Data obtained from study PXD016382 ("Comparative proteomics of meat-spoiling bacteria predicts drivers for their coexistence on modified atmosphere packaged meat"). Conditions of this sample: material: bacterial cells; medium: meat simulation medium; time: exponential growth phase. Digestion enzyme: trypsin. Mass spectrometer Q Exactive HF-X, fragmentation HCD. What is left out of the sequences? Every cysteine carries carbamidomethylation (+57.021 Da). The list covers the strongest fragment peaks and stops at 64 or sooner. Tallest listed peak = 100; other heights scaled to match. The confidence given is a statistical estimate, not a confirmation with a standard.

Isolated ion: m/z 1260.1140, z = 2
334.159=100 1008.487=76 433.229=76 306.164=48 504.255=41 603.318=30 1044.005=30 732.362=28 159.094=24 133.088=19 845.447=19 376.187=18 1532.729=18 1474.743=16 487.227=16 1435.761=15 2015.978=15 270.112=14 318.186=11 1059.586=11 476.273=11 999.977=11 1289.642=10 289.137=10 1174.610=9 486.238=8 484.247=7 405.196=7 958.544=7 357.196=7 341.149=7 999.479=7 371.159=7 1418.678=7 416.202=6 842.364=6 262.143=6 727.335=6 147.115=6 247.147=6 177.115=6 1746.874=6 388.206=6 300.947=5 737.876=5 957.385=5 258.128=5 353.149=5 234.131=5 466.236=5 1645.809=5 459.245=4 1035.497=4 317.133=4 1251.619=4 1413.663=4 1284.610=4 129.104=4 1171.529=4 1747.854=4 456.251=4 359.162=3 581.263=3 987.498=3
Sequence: WFVAPGDTINEDDTLLEVQNDK [very high]
Calculated monoisotopic mass: 2518.1864 Da
Precursor error: +10.7 ppm
Matched intensity: 72%
Cleavages seen: 17 of 21
Fragment annotation: 129.104 = y1-H2O | 147.115 = y1 | 159.094 = imm W | 247.147 = int(FV) | 262.143 = y2 | 270.112 = int(PGD) | 306.164 = a2 | 318.186 = int(FVA) | 334.159 = b2 | 341.149 = int(APGD) | 359.162 = y3-NH3 | 371.159 = int(PGDT) | 376.187 = y3 | 433.229 = b3 | 484.247 = int(PGDTI) | 486.238 = y4-H2O | 603.318 = y5 | 732.362 = y6 | 845.447 = y7 | 987.498 = b9 | 999.479 = y18-H2O^2+ | 999.977 = y18-NH3^2+ | 1008.487 = y18^2+ | 1035.497 = y19-NH3^2+ | 1044.005 = y19^2+ | 1059.586 = y9 | 1174.610 = y10 | 1289.642 = y11 | 1418.678 = y12 | 1532.729 = y13 | 1645.809 = y14 | 1746.874 = y15 | 2015.978 = b18